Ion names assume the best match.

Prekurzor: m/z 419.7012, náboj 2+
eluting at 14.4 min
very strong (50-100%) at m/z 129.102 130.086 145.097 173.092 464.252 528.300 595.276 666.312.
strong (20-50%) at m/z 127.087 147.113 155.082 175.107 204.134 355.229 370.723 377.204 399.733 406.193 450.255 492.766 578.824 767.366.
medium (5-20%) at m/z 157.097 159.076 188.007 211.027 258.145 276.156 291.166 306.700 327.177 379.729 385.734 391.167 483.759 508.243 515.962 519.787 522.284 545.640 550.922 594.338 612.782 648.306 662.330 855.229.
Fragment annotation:
- y1 +K, 147.113
- y2 +E, 276.156
- y3 +T, 377.204
- y4 +M, 508.243
- y5 +S, 595.276
- y6 +A, 666.312
- y7 +T, 767.366
- b2 +AT, 173.092
- y1-H2O, 129.102
- y1-NH3, 130.086
- y2-H2O, 258.145
- y6-H2O, 648.306
- b2-H2O, 155.082
- a2, 145.097
- internal AS, 159.076
- internal TASM, 391.167
Peptide: ATASMTEK
Certainty: firm, 99%
Chemical formula: C33H59N9O14S; Calculated monoisotopic mass: 837.3902 Da; Mass error: -2.8 ppm; Explained intensity: 47%; Bond coverage: 7 of 7; Source protein: Nascent polypeptide-associated complex subunit alpha (LOC113504156, A0A7E5WMY8); Species: Trichoplusia ni; Precursor neutral mass: 837.388 Da; Order taken from the database: none

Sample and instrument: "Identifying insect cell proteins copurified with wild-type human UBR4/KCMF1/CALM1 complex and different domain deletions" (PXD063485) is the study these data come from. Sample from Trichoplusia ni. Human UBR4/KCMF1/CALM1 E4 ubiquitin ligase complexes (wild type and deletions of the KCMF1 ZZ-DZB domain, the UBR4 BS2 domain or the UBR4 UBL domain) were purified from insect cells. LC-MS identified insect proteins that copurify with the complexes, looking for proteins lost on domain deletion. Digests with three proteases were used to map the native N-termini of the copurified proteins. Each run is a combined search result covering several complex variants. The sample: strain: High Five cells; material: purified recombinant human UBR4/KCMF1/CALM1 complex with copurified insect proteins; extract: HisTrap affinity and size-exclusion purification. Digest: trypsin. Precursors were fragmented using HCD; instrument: Orbitrap Exploris 480.